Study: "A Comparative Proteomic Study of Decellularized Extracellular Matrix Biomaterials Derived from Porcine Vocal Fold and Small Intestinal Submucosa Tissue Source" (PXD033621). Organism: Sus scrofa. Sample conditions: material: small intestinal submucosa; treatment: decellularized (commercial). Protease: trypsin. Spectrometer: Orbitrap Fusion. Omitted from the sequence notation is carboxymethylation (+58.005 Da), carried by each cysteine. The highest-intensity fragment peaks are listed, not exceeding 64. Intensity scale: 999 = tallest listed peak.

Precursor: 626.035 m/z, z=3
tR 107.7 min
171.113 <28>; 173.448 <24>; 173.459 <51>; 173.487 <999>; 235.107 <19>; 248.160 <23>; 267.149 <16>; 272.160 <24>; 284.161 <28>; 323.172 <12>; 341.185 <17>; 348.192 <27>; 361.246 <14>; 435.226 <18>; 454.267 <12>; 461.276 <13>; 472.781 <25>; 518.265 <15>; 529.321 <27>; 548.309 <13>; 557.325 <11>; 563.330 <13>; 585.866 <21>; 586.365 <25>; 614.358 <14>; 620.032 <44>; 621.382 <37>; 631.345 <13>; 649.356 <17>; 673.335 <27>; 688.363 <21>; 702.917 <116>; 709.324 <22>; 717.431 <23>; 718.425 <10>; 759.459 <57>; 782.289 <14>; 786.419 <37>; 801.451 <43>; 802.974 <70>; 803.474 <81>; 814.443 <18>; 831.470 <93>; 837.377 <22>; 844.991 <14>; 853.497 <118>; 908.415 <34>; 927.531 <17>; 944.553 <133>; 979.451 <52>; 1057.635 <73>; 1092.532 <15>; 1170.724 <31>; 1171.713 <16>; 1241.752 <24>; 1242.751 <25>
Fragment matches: y2 +TK at 248.160; y3 +L at 361.246; y6 +NNK at 717.431; y7 +N at 831.470; y8 +L at 944.553; y8²⁺ at 472.781; y9 +I at 1057.635; y9²⁺ at 529.321; y10 +L at 1170.724; y10²⁺ at 585.866; y11 +A at 1241.752; y11²⁺ at 621.382; y12²⁺ +Y at 702.917; y13²⁺ +L at 759.459; y14²⁺ +S at 802.974; y15²⁺ +T at 853.497; b2 +GL at 171.113; b3 +T at 272.160; y5-NH3 at 586.365; y7-NH3 at 814.443; y8-NH3 at 927.531; y15-NH3²⁺ at 844.991; b4-H2O at 341.185; b5-H2O at 454.267; b7-H2O at 688.363; b8-H2O at 801.451; precursor-H2O³⁺ at 620.032; int. YA at 235.107; int. LYA at 348.192; int. SLYA at 435.226; int. LYAL at 461.276; y14²⁺+i at 803.474; y11+i at 1242.751
Candidate: GLTSLYALILNNNKLTK
Posterior probability: 99%
Chemical formula: C85H146N22O25; Matched intensity: 47%; Backbone bonds with an ion: 12 of 16; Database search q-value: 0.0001; Source protein: Asporin (ASPN, A0A8D1VZA0); Protein's organism: Sus scrofa; Neutral mass: 1875.083 Da; Residues whose order the peaks leave open: G1-L2, N12-K14, T16-K17